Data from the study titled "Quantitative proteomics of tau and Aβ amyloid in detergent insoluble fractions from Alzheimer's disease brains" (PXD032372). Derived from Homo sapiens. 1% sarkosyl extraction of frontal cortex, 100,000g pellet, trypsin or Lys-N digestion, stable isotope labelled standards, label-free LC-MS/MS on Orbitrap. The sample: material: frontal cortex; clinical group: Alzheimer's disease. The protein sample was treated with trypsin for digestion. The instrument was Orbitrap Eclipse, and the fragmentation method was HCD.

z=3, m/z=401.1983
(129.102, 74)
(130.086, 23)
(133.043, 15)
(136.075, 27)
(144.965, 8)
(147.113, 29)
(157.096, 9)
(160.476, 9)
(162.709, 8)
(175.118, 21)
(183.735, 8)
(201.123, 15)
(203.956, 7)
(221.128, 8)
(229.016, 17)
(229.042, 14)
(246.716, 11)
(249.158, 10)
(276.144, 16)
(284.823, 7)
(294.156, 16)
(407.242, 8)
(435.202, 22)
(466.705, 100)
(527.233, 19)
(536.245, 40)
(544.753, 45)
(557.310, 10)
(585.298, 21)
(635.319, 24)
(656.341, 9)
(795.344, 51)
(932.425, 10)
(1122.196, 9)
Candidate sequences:
1) LGVHC[Carbamidomethyl]VTC[Carbamidomethyl]QK	firm
PTMs: carbamidomethylation on C5 and carbamidomethylation on C8
Molecular formula: C49H84N16O15S2
Precursor mass error: -1.1 ppm
Intensity explained: 65%
Protein match: Serine/threonine-protein kinase BRSK2 (BRSK2, Q8IWQ3)
Location: 35-44
Protein's organism: Homo sapiens
Order not fixed by the main ion series: G2-V3, C8-Q9
Fragment assignments: 147.11 y1; 435.20 y3; 536.25 y4; 635.32 y5; 795.34 y6; 466.71 y7(2+); 544.75 y9(2+); 407.24 b4; 129.10 y1-18; 130.09 y1-17; 157.10 int GV; 201.12 int VT; 294.16 int GVH; 133.04 Imm-C(cam)